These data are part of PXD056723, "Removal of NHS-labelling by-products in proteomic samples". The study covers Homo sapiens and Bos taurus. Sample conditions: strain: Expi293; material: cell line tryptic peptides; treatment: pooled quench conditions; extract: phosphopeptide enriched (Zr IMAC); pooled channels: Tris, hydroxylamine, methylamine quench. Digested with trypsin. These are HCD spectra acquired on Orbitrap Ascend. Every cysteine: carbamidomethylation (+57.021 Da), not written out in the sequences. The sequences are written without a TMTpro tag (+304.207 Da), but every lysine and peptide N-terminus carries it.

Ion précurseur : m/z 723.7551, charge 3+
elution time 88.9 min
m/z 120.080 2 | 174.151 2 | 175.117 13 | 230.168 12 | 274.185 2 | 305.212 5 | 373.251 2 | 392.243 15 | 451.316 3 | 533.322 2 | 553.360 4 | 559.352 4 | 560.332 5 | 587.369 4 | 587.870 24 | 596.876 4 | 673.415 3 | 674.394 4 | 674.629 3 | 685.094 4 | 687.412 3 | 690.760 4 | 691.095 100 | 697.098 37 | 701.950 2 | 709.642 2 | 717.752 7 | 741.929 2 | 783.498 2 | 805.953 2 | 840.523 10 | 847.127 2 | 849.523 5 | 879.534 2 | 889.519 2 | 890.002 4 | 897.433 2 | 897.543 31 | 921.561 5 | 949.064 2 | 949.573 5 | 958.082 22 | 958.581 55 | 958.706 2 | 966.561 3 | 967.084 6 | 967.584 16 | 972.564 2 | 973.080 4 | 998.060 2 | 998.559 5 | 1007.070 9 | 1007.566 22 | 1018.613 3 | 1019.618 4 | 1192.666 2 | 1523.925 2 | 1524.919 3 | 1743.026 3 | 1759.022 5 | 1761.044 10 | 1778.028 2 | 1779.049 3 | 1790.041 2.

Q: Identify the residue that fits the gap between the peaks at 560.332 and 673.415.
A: Observed 113.083, residue mass 113.084, matched to leucine or isoleucine (L/I).

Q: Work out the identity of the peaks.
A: 175.12 y1; 274.19 y2; 305.21 tag ion; 373.25 y3; 392.24 b1; 553.36 b5 2+; 559.35 y5; 560.33 b3; 587.87 b6-H3PO4 2+; 673.42 b4; 687.41 y6; 691.10 p-H3PO4 3+; 717.75 p-H2O 3+; 741.93 b8 2+; 805.95 b9 2+; 840.52 y13-H3PO4 2+; 879.53 y8-H2O; 889.52 y13 2+; 890.00 b11-H2O 2+; 897.54 y8; 966.56 y9-H3PO4; 1778.03 y13

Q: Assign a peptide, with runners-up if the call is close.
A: {"SPALKS(+79.97)PLQSVVVR": "confident, 99%"}

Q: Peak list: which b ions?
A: b1, b3, b4, b5, b8 and b9.

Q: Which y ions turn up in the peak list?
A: y1, y2, y3, y5, y6, y8 and y13.